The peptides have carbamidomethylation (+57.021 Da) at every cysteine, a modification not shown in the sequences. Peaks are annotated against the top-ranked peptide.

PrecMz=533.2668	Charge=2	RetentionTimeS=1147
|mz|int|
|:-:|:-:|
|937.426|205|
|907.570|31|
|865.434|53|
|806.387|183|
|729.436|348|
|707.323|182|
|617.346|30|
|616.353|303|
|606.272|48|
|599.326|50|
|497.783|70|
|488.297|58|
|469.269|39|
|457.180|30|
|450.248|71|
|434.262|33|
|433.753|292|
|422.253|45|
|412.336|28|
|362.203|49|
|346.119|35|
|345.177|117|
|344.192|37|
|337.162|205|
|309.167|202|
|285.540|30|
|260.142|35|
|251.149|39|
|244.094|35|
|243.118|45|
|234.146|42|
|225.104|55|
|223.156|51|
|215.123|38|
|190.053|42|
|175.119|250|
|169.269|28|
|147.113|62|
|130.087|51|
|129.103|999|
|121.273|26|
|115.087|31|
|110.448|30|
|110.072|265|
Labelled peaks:
147.113,y1
234.146,y2
362.203,y3
606.272,y5
707.323,y6
806.387,y7
937.426,y8
260.142,b2
129.103,y1-H2O
130.087,y1-NH3
344.192,y3-H2O
345.177,y3-NH3
243.118,b2-NH3
Candidates, best first:
#1 KMVTEDQSK 99%
Elemental formula: C43H76N12O17S | Precursor mass error: +1.7 ppm | Intensity explained: 42% | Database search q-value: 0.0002 | Source protein: Large ribosomal subunit protein mL39 (MRPL39, Q9NYK5) | Location: 322-330 | Protein's organism: Homo sapiens | Measured neutral mass: 1064.519 Da | Order not shown by the fragments: E5-D6
Further peaks fit a co-eluting peptide: AGAHLQGGAKR (2+, m/z 533.30): y1 175.119, b4 337.162, b5 450.248, y5 488.297, y6 616.353, y7 729.436

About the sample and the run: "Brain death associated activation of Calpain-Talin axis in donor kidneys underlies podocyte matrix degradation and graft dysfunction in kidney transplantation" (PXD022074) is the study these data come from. The sample was sourced from Homo sapiens. Recorded for this sample: run type: fraction series; material: kidney cortex biopsy, pooled; fraction: gel slice 16. Digestion was done with trypsin. Spectra from Q Exactive HF.